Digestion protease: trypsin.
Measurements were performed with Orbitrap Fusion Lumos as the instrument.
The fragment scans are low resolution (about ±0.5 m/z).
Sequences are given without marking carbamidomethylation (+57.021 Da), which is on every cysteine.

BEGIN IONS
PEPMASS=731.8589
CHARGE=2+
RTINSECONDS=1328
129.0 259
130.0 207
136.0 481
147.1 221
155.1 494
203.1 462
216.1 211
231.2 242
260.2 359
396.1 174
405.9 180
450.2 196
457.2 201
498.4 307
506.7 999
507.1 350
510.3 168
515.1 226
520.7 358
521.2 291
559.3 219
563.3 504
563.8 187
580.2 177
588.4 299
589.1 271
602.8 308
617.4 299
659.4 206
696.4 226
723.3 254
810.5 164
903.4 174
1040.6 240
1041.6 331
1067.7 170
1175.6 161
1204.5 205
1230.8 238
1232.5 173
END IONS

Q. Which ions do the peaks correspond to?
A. y1-H2O 129.0; imm(Y) 136.0; y1 147.1; a2 203.1; b2 231.2; y2 260.2; b9^2+ 520.7; y9^2+ 559.3; b8 903.4; b9 1040.6; y10 1232.5

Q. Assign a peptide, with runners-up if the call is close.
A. VMDSAERNHYIK, probability 0.99

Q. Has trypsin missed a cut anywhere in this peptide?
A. Yes; the enzyme missed 1, after R7.

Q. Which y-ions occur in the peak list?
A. y1, y2, y9 and y10.

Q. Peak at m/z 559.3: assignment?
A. The peak at m/z 559.3 is the ion y9^2+, which here means the last 9 residues (SAERNHYIK), charge 2+.

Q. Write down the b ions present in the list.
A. b2, b8 and b9.